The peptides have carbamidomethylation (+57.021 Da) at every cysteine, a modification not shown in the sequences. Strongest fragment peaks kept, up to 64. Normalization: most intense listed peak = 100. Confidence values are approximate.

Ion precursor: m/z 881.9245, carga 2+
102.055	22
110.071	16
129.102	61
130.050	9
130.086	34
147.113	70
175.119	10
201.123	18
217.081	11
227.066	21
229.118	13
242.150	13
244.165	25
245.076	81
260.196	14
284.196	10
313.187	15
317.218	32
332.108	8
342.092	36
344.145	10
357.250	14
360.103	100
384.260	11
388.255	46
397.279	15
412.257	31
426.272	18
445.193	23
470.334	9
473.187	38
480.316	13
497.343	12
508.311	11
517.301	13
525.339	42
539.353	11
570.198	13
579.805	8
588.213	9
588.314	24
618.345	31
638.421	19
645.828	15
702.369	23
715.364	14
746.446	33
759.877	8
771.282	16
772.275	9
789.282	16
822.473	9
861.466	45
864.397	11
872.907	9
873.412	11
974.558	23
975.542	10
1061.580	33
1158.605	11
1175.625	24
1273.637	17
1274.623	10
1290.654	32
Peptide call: (+27.99)-SEDLDNSIDKTEAGIK - 0.90
Molecular formula: C72H119N19O32; Error: +4.3 ppm; Matched intensity: 75%; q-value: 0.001; Protein match: Structural maintenance of chromosomes protein 3 (SMC3, Q9UQE7); Location: 880-895; Protein's organism: Homo sapiens; Observed mass: 1761.834 Da; Residues whose order the peaks leave open: S1-E2
Fragment matches: 102.055 is E immonium; 129.102 is y1-18; 130.086 is y1-17; 147.113 is y1; 201.123 is internal-SI; 217.081 is a2; 227.066 is b2-18; 229.118 is internal-DL; 242.150 is internal-AGI; 245.076 is b2; 260.196 is y2; 317.218 is y3; 332.108 is a3; 342.092 is b3-18; 344.145 is internal-DLD; 360.103 is b3; 388.255 is y4; 445.193 is a4; 473.187 is b4; 517.301 is y5; 570.198 is b5-18; 579.805 is y11-17^2; 588.213 is b5; 588.314 is y11^2; 618.345 is y6; 645.828 is y12^2; 702.369 is y13^2; 746.446 is y7; 759.877 is y14^2; 771.282 is b7-18; 789.282 is b7; 861.466 is y8; 872.907 is prec-18^2; 873.412 is prec-17^2; 974.558 is y9; 1061.580 is y10; 1158.605 is y11-17; 1175.625 is y11; 1273.637 is y12-17; 1290.654 is y12

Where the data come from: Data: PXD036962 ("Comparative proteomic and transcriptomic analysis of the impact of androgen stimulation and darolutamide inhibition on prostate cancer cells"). Organism(s): Homo sapiens. Androgen-sensitive VCaP prostate cancer cells were stimulated with the synthetic androgen R1881 and treated with the AR antagonist darolutamide, and profiled by label-free proteomics at two time points. The study compares protein responses with transcript responses to androgen stimulation and AR inhibition. Experimental condition: strain: VCaP; material: prostate cancer cell line. Digestion protease: trypsin. How were the spectra acquired? On Q Exactive Plus, using HCD.